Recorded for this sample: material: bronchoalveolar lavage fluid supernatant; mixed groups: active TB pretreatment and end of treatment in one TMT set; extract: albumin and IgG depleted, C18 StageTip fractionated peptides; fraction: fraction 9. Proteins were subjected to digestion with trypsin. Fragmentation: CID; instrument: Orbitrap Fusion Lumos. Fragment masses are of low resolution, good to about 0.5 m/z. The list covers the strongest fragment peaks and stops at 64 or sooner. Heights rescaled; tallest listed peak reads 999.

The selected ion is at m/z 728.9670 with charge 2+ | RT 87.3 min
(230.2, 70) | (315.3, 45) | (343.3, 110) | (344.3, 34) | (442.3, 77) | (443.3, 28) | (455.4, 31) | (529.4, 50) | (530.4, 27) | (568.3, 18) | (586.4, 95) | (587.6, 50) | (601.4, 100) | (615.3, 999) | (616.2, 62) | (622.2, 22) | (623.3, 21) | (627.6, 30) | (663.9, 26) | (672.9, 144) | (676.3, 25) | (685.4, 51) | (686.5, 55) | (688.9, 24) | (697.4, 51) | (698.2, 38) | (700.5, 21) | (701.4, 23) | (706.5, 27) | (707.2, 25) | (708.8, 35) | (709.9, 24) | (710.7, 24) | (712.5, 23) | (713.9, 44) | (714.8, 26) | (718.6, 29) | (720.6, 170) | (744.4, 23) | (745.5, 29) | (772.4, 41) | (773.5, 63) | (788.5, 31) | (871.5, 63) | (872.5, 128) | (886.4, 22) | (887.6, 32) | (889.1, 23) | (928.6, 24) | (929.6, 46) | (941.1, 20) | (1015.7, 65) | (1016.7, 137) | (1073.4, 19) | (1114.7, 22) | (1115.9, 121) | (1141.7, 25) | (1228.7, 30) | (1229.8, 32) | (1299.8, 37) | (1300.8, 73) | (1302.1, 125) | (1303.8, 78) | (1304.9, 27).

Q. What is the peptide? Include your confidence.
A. (tmt)-LVSGWVK(tmt)PI
Assignment confidence: 98%

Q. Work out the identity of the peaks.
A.
315.3	a1
343.3	b1
442.3	b2
443.3	b2 isotope
529.4	b3
586.4	y3
615.3	b7^2
685.4	y4
744.4	a5
772.4	b5
928.6	y6
1015.7	y7
1114.7	y8
1228.7	b7